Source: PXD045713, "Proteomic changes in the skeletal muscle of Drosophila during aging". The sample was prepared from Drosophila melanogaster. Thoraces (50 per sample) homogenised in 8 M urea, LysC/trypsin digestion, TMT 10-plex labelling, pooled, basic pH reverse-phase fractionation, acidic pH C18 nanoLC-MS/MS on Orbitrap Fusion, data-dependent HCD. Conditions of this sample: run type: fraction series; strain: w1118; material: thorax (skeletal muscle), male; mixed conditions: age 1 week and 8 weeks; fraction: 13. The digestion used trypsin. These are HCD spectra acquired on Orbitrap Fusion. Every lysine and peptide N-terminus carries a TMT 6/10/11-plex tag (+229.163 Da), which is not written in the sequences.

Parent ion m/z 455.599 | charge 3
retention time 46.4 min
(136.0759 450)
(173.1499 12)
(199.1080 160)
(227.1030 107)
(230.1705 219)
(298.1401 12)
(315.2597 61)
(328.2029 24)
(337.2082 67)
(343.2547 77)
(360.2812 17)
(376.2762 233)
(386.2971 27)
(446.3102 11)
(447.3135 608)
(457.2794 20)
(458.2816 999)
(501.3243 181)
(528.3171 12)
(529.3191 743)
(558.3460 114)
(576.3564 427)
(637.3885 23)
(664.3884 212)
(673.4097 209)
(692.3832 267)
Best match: IDAYPEAK, confident, 99%
Modifications: only the fixed ones
Formula: C57[13C]8H103N11[15N]2O18
Theoretical neutral mass: 1363.7753 Da
Intensity explained: 98%
Bond coverage: 7 of 7
Protein's organism: Drosophila melanogaster
Neutral mass: 1363.775 Da
Stretches of unproven order: none
Peaks accounted for:
* 136.0759 = Y immonium
* 199.1080 = int PE-CO
* 227.1030 = int PE
* 230.1705 = intact tag
* 298.1401 = int PEA
* 315.2597 = a1
* 328.2029 = y4-H2O++
* 337.2082 = y4++
* 343.2547 = b1
* 376.2762 = y1
* 447.3135 = y2
* 458.2816 = b2
* 501.3243 = a3
* 529.3191 = b3
* 558.3460 = y3-H2O
* 576.3564 = y3
* 664.3884 = a4
* 673.4097 = y4
* 692.3832 = b4